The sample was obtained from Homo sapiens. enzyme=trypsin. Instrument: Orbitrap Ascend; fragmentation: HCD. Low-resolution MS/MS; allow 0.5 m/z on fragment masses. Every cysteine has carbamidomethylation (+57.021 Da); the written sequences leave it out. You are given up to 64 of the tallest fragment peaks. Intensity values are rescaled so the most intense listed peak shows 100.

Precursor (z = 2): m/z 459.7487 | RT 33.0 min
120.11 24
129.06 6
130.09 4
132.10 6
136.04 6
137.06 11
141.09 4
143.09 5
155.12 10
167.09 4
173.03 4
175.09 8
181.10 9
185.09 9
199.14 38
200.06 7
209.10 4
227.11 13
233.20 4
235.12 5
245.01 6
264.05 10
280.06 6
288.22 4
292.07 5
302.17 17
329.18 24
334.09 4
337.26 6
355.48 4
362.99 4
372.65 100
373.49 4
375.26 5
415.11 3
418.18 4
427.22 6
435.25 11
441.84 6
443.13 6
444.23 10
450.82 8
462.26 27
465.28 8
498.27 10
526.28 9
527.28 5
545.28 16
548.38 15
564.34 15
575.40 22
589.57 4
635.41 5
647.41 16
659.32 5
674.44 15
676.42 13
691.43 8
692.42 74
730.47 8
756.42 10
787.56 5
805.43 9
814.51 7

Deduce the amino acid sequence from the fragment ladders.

The precursor ion (m/z 459.7487, charge 2+) has a neutral mass of 917.483 Da.

With water plus a proton (19.018) as the starting point, the y ladder from the C-terminus reads:
y(n) 185.09: +166.07 = a stretch that the mass alone does not identify
y(n) 329.18: +144.09 = possibly G + S (order not shown)
y(n) 444.23: +115.05 = D
y(n) 545.28: +101.05 = T
y(n) 692.42: +147.14 = F
y(n) 805.43: +113.01 = L/I
From the last y ion to the intact peptide (MH+): 113.06 = L/I

From a start of one proton (1.007), the b ions read from the N-terminal end:
b2 227.11: +226.10 = possibly E + P, or L/I + L/I (order not shown)
b(n) 647.41: +420.30 = a stretch that the mass alone does not identify
Final b -> MH+ less water: 253.07 = possibly P + R (order not shown)

Across the two ladders, b 647.41 to the complement of y 329.18: 57.09 = G
Across the two ladders, b 647.41 to the complement of y 185.09: 87.00 = S

From these steps alone: LLFTDGS[166.07]. Any L could be I.

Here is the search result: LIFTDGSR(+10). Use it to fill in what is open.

The gap of 166.07 is R(+10), calculated 166.109.
Its calculated mass is 917.485 Da, and the precursor gives 917.483.

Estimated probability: 99%
Marked peaks: 185.09 -> y1+, 329.18 -> y3+, 444.23 -> y4+, 545.28 -> y5+, 692.42 -> y6+, 805.43 -> y7+, 227.11 -> b2+, 647.41 -> b6+, 167.09 -> y1-H2O+, 427.22 -> y4-NH3+, 209.10 -> b2-H2O+, 199.14 -> a2+, 450.82 -> prec-H2O++, 120.11 -> Imm-F